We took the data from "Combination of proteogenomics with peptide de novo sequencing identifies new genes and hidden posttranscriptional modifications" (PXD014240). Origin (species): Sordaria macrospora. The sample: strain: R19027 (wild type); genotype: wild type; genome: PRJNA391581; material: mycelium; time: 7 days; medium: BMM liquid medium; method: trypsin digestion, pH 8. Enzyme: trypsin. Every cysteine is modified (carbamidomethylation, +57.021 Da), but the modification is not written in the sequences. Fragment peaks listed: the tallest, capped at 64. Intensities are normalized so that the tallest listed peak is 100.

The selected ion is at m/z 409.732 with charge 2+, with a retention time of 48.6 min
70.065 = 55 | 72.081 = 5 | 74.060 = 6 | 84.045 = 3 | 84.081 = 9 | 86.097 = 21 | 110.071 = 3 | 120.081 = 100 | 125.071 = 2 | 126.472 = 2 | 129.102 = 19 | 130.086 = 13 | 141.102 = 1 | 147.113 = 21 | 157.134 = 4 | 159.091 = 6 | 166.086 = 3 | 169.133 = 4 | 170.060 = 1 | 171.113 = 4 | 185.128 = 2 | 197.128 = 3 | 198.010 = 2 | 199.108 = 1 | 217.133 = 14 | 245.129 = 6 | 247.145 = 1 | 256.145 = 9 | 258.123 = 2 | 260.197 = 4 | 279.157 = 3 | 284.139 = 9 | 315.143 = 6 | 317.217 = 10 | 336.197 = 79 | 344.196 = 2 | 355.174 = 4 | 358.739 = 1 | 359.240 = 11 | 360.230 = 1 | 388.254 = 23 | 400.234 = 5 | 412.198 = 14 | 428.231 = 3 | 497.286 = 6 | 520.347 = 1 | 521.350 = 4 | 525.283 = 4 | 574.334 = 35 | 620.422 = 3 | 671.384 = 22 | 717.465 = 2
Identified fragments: 120.081 is Imm-F, 336.197 is y6++, 70.065 is Imm-P, 574.334 is y5, 388.254 is y4, 671.384 is y6, 86.097 is Imm-L/I, 147.113 is y1, 129.102 is y1-H2O, 217.133 is a2, 412.198 is PWAG internal, 130.086 is y1-NH3, 317.217 is y3, 84.081 is Imm-K-NH3, 284.139 is PW internal, 256.145 is PW-CO internal, 159.091 is Imm-W, 315.143 is WAG internal, 245.129 is b2, 525.283 is PWAGI internal, 355.174 is PWA internal, 260.197 is y2, 171.113 is GI internal, 279.157 is y5-NH3++, 428.231 is WAGI internal, 258.123 is WA internal
Shortlist:
1) FPWAGIK: firm
PTMs: none
Formula: C42H59N9O8
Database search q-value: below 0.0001
Organism: Sordaria macrospora